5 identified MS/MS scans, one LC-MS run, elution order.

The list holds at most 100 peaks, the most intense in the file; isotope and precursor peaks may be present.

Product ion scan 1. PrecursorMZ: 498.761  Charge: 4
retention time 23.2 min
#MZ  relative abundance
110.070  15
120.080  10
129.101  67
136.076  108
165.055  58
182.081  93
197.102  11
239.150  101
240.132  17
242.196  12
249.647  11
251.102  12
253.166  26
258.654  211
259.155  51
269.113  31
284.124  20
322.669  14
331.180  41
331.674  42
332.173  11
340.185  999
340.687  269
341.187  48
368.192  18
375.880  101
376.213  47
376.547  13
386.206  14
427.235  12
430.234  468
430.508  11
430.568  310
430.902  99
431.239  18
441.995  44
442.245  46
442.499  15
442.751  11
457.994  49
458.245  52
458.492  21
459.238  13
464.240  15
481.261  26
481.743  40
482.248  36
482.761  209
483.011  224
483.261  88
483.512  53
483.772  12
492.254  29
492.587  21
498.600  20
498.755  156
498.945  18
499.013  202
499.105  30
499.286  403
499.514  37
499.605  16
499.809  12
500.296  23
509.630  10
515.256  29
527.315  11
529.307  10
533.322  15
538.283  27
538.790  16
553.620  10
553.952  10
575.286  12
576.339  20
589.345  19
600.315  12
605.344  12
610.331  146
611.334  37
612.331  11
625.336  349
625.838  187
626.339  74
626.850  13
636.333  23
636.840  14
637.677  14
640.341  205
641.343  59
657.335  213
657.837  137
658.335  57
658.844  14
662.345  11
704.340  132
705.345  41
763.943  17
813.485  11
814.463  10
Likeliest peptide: IRM(ox)TADGRLPADQRRGY - 0.90
Molecular formula: C82H138N30O26S | Calculated monoisotopic mass: 1991.0119 Da | Taxon: Homo sapiens
Ions assigned: imm Y 136.076, y1 182.081, a2 242.196, b2-NH3 253.166, int PAD 284.124, y5-NH3++ 331.674, y5-NH3++ 13C 332.173, y5++ 340.185, y5++ 13C 340.687, y5++ 13C2 341.187, y11+++ 430.234, y11+++ 13C 430.568, y11+++ 13C2 430.902, y11+++ 13C3 431.239, b8++ 459.238, y8++ 481.743, y8++ 13C 482.248, prec-CH4SO++++ 482.761, prec-CH4SO++++ 13C 483.011, prec-CH4SO++++ 13C2 483.261, prec-CH4SO++++ 13C3 483.512, y13+++ 492.254, y13+++ 13C 492.587, y9++ 538.283, y9++ 13C 538.790, y11-NH3++ 636.333, y11-NH3++ 13C 636.840, b6-CH4SO 640.341, b6-CH4SO 13C 641.343, b12++ 657.335, b12++ 13C 657.837, b12++ 13C2 658.335, b6 704.340, b6 13C 705.345

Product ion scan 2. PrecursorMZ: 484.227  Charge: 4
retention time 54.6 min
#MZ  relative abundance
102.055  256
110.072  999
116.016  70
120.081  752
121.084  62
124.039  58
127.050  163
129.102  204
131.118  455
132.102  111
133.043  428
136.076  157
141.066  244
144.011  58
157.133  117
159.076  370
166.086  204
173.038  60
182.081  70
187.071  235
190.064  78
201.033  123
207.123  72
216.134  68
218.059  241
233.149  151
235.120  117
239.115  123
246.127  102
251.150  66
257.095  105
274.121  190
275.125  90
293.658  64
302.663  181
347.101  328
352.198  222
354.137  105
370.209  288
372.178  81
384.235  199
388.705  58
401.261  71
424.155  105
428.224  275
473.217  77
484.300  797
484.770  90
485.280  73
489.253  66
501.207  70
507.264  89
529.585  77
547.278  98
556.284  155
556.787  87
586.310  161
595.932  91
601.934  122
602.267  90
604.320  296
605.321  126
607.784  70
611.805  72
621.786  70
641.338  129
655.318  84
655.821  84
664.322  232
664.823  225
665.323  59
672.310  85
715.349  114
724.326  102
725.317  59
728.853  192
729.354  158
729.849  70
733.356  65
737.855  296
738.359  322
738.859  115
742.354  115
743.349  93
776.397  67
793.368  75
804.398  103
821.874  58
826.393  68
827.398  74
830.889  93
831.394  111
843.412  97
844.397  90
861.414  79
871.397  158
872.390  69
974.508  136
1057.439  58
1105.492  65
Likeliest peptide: IC(cam)GEFSEHLQEPHHTL - 0.99
Molecular formula: C84H124N24O27S | Calculated monoisotopic mass: 1932.8788 Da | Taxon: Homo sapiens
Ions assigned: imm E 102.055, imm H 110.072, imm F 120.081, imm F 13C 121.084, y1 132.102, imm C(cam) 133.043, int GE-CO 159.076, int GE 187.071, int C(cam)G-CO 190.064, int PH-CO 207.123, int C(cam)G 218.059, y2 233.149, int PH 235.120, int HT 239.115, a2 246.127, int HL 251.150, b2 274.121, int HH 275.125, y5-H2O++ 293.658, y5++ 302.663, int C(cam)GE 347.101, y3-H2O 352.198, int SEH 354.137, y3 370.209, int PHH 372.178, y4-H2O 489.253, int FSEH 501.207, y4 507.264, y9-H2O++ 547.278, y9++ 556.284, y9++ 13C 556.787, y5-H2O 586.310, y5 604.320, y5 13C 605.321, y10-H2O++ 611.805, y11-H2O++ 655.318, y11-H2O++ 13C 655.821, y11++ 664.322, y11++ 13C 664.823, y11++ 13C2 665.323, y6-H2O 715.349, y12-H2O++ 728.853, y12-H2O++ 13C 729.354, y12-H2O++ 13C2 729.849, y6 733.356, y12++ 737.855, y12++ 13C 738.359, y12++ 13C2 738.859, y13-H2O++ 793.368, y14++ 830.889, y14++ 13C 831.394, y7-H2O 843.412, y7-NH3 844.397, y7 861.414, y8 974.508

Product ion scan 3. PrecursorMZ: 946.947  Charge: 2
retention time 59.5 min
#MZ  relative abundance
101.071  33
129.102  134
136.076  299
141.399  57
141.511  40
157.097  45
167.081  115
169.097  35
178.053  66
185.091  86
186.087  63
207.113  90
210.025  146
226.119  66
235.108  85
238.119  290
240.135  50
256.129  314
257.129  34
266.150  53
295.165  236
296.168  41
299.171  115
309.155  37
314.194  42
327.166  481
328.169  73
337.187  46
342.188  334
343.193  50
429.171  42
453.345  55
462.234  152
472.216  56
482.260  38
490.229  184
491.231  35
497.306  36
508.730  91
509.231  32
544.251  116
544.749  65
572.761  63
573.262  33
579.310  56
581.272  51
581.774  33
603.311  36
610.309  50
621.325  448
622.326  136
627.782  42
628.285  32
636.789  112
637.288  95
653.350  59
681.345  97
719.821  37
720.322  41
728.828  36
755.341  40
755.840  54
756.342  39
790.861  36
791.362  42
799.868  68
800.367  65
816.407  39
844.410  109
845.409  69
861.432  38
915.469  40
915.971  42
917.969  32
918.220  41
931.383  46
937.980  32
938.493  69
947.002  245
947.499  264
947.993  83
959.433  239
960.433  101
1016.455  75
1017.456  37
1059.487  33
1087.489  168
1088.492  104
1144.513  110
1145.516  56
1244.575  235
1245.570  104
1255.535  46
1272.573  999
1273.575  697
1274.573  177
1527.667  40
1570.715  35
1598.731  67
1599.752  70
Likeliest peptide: RGQPGNAYDGAGQPSAAYL - 0.99
Molecular formula: C81H121N25O28 | Calculated monoisotopic mass: 1891.8813 Da | Taxon: Homo sapiens
Ions assigned: imm Q 101.071, imm Y 136.076, int PS-CO 157.097, int PS-H2O 167.081, int PS 185.091, int GQ 186.087, int AY-CO 207.113, int QP 226.119, int AY 235.108, int PSA-H2O 238.119, int PSA 256.129, int PSA 13C 257.129, y2 295.165, y2 13C 296.168, a3 314.194, int PSAA 327.166, int PSAA 13C 328.169, b3 342.188, b3 13C 343.193, int PSAAY 490.229, int PSAAY 13C 491.231, b10++ 508.730, b10++ 13C 509.231, b11++ 544.251, b11++ 13C 544.749, b12++ 572.761, b12++ 13C 573.262, y6-H2O 603.311, b6 610.309, y6 621.325, y6 13C 622.326, b13-H2O++ 627.782, b13-H2O++ 13C 628.285, b13++ 636.789, b13++ 13C 637.288, a7 653.350, b7 681.345, b15-H2O++ 719.821, b15-NH3++ 720.322, b15++ 728.828, b16-H2O++ 755.341, b16-NH3++ 755.840, b16-NH3++ 13C 756.342, b17-H2O++ 790.861, b17-NH3++ 791.362, b17++ 799.868, b17++ 13C 800.367, a8 816.407, b8 844.410, b8 13C 845.409, b9 959.433, b9 13C 960.433, b10 1016.455, b10 13C 1017.456, b11 1087.489, b11 13C 1088.492, b12 1144.513, b12 13C 1145.516, a13 1244.575, a13 13C 1245.570, b13-NH3 1255.535, b13 1272.573, b13 13C 1273.575, b13 13C2 1274.573, b17 1598.731

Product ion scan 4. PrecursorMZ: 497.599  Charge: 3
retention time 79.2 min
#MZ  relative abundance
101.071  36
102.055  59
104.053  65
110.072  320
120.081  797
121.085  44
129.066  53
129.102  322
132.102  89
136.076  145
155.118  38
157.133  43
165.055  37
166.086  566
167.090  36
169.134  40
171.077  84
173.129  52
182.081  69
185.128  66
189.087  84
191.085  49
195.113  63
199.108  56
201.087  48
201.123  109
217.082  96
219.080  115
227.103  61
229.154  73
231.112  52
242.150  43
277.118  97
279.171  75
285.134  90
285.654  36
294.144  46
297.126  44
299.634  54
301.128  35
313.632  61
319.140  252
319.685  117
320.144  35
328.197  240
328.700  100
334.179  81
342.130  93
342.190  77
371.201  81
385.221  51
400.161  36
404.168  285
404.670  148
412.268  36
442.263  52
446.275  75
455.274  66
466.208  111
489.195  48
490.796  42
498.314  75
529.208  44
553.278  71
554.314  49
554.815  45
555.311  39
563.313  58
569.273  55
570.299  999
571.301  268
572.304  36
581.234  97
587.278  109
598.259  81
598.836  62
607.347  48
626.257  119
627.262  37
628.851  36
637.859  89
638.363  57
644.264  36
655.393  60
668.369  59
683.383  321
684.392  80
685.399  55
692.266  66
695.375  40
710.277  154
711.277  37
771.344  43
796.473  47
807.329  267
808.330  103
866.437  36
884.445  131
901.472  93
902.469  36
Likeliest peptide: TDVRDPSLKLAEF - 0.99
Molecular formula: C66H107N17O22 | Calculated monoisotopic mass: 1489.7777 Da | Taxon: Homo sapiens
Ions assigned: imm E 102.055, imm F 120.081, imm F 13C 121.085, y1 166.086, y1 13C 167.090, a2 189.087, b2 217.082, y2-H2O 277.118, b5-H2O++ 285.134, b5++ 294.144, int DVR 371.201, int KLAE 442.263, b10-H2O++ 554.314, b10-H2O++ 13C 554.815, b10++ 563.313, b5-H2O 569.273, b5 587.278, b11++ 598.836, y5 607.347, y11-H2O++ 628.851, y11++ 637.859, y11++ 13C 638.363, y12++ 695.375, b8-H2O 866.437, b8 884.445
Further peaks fit a co-eluting peptide: GQRLDLPEDFHY (3+), giving y1 182.081, y2 319.140, b3 342.190, b4 455.274, y3 466.208, b5 570.299, y4 581.234, b6 683.383, y5 710.277, y6 807.329

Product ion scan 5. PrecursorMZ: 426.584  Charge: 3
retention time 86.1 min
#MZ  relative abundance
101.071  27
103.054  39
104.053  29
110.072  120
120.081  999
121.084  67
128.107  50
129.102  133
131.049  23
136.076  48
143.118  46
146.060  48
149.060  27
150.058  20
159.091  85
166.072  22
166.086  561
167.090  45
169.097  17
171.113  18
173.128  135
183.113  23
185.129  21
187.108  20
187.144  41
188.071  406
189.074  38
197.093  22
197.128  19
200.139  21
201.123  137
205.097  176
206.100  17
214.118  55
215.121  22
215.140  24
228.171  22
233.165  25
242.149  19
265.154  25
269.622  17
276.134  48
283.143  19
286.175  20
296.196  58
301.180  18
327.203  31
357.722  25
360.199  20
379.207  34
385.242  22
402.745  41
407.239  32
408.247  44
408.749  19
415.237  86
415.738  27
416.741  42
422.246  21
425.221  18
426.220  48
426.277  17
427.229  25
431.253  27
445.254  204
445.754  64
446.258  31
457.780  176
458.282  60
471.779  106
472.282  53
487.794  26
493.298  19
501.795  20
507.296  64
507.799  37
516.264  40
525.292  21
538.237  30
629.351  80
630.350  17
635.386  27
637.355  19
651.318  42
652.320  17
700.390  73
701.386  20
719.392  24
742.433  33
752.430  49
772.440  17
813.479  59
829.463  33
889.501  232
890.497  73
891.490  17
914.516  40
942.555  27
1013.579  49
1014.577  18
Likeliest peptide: VTIALHHGLAVF - 0.99
Molecular formula: C61H96N16O14 | Calculated monoisotopic mass: 1276.7292 Da
Ions assigned: imm H 110.072, imm F 120.081, imm F 13C 121.084, int GL-CO 143.118, y1 166.086, y1 13C 167.090, int GL 171.113, a2 173.128, b2-H2O 183.113, int IA 185.129, int TI-CO 187.144, int TI-H2O 197.128, b2 201.123, int TI 215.140, int GLA 242.149, y2 265.154, int TIA 286.175, b3-H2O 296.196, int HGLA 379.207, b4 385.242, b8++ 415.237, b8++ 13C 415.738, b9++ 471.779, b9++ 13C 472.282, b10++ 507.296, b10++ 13C 507.799, b6 635.386, b7 772.440, b8 829.463, b9 942.555, b10 1013.579, b10 13C 1014.577

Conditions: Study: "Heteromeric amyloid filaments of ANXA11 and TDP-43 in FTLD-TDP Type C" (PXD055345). Species of origin: Homo sapiens. Experimental condition: material: prefrontal cortex, sarkosyl-insoluble filament extract; clinical group: FTLD-TDP type C; extract: sarkosyl-insoluble, chymotrypsin digest; fraction: 3. Protein cleavage by chymotrypsin. Peptides were fragmented with HCD and the spectra were recorded on Q Exactive Plus.